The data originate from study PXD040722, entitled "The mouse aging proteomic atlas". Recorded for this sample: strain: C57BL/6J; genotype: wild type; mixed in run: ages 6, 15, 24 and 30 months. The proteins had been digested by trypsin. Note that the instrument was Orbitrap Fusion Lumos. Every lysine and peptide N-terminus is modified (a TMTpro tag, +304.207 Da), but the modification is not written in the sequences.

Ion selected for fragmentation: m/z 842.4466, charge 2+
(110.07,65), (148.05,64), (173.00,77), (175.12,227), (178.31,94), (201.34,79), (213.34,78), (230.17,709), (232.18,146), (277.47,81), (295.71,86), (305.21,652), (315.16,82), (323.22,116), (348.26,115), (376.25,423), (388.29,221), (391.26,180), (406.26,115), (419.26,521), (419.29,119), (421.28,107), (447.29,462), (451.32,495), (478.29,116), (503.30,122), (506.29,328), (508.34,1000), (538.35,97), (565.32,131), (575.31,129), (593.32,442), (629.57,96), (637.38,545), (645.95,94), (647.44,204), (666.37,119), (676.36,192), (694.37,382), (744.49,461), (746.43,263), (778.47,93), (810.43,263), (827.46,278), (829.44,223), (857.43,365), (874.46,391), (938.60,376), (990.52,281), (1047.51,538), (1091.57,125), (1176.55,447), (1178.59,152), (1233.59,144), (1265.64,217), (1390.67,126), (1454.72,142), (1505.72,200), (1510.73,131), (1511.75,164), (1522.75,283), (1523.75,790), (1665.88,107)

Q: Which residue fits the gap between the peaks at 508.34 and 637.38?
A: The gap equals 129.04 and corresponds to glutamate (E), which has a residue mass of 129.04.

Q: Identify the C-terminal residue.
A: K, lysine.

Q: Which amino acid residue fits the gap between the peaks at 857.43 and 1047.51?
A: The match is tryptophan (W) with oxidation to kynurenine: gap 190.08, residue mass 190.07.

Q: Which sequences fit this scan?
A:
1) NSSTYW(kyn)EGK (confidence 90%)

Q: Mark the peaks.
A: 451.32 = y1; 508.34 = y2; 637.38 = y3; 827.46 = y4; 990.52 = y5; 1091.57 = y6; 1265.64 = y8; 419.26 = b1; 506.29 = b2; 593.32 = b3; 694.37 = b4; 857.43 = b5; 1047.51 = b6; 1176.55 = b7; 810.43 = y4-NH3; 575.31 = b3-H2O; 676.36 = b4-H2O; 391.26 = a1; 478.29 = a2; 565.32 = a3; 666.37 = a4; 829.44 = a5; 305.21 = tag ion

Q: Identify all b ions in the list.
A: b1, b2, b3, b4, b5, b6 and b7.

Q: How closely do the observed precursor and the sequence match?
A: Theoretical m/z = 842.4453, thus error = +1.5 ppm.

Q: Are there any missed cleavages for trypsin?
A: No missed sites.

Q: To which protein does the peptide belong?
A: Threonine--tRNA ligase 1, cytoplasmic (Tars1, Q9D0R2), residues 279 to 287.